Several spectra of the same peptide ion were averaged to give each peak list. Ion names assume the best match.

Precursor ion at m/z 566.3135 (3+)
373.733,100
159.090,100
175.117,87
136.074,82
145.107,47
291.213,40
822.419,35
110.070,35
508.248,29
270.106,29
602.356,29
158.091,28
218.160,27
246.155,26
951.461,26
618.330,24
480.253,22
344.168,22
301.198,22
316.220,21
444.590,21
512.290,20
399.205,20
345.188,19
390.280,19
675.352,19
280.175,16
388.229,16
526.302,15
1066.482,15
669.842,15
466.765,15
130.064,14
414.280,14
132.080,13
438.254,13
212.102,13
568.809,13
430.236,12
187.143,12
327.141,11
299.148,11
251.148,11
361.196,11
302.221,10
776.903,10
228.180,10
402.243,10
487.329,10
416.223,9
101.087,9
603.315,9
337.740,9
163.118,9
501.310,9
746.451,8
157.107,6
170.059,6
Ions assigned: 175.117 = y1+ +R; 361.196 = y2+ +W; 618.330 = y5+ +GSL; 822.419 = y7+ +GF; 951.461 = y8+ +E; 1066.482 = y9+ +D; 669.842 = y10++ +K(itraq4); 246.155 = b1+ +(itraq4)-T; 316.220 = b3++ +IK(itraq4); 373.733 = b4++ +D; 438.254 = b5++ +E; 466.765 = b6++ +G; 568.809 = b8++ +FG; 157.107 = y1-H2O+; 158.091 = y1-NH3+; 344.168 = y2-NH3+; 603.315 = b9-H2O++; 218.160 = a1+; 388.229 = internal-K(itraq4)D; 501.310 = internal-IK(itraq4)D; 159.090 = imm(W); 145.107 = cleaved tag
Best hit: (itraq4)-TIK(itraq4)DEGFGSLWR [99%]
Calculated monoisotopic mass: 1695.9188 Da | Intensity explained: 51% | Bonds covered: 10 of 11 | Species: Arabidopsis thaliana | Order taken from the database: S9-L10

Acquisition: In terms of species, the sample is from Arabidopsis thaliana. Which fragmentation method? HCD.